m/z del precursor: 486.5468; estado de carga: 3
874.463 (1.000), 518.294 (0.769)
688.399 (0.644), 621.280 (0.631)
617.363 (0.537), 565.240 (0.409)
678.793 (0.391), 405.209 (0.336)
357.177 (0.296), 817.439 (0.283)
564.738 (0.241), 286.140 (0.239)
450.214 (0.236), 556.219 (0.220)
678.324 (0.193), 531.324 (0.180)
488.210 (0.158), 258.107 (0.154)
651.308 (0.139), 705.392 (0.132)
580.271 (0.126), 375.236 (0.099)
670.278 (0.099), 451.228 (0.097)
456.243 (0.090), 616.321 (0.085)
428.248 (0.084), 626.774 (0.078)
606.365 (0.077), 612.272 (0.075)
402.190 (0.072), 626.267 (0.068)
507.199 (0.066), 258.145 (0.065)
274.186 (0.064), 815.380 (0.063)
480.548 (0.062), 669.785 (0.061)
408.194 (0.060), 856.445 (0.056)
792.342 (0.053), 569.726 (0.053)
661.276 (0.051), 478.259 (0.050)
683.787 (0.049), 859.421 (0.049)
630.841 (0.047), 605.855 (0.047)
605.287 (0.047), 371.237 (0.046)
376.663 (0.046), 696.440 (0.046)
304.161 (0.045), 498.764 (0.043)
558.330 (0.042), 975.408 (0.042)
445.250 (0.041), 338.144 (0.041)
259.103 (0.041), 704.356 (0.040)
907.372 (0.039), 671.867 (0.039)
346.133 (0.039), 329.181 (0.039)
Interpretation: TDLH[Oxidation]C[Carbamidomethyl]HLDGSMR, probable, 90%
PTMs: oxidation on H4 and carbamidomethylation on C5; Chemical formula: C57H92N20O21S2; Matched intensity: 32%; Bonds covered: 8 of 11; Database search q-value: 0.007; Neutral mass: 1456.619 Da
Annotated peaks: 450.214 is y4, 565.240 is y5, 678.324 is y6, 815.380 is y7, 408.194 is y7(2+), 975.408 is y8, 488.210 is y8(2+), 564.738 is y9(2+), 621.280 is y10(2+), 678.793 is y11(2+), 556.219 is y9-NH3(2+), 612.272 is y10-H2O(2+), 669.785 is y11-H2O(2+), 670.278 is y11-NH3(2+), 480.548 is prec-H2O(3+), 286.140 is internal LDG

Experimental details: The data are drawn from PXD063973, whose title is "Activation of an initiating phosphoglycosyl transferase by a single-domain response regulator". The sample was taken from Myxococcus xanthus DK 1622. The study asks how the phosphorylated single-domain response regulator EpsW activates exopolysaccharide biosynthesis in Myxococcus xanthus. It compares whole-cell proteomes of an epsW deletion mutant and wild type, and uses MiniTurbo proximity labelling (mTurbo-EpsW versus an sfGFP-mTurbo control) in wild type, difE and difD difG mutant backgrounds to find EpsW interaction partners. Experimental condition: strain: DK1622 background; material: cells. Proteins were subjected to digestion with trypsin. The peptide ions were fragmented by HCD; the mass spectrometer was Orbitrap Exploris 480.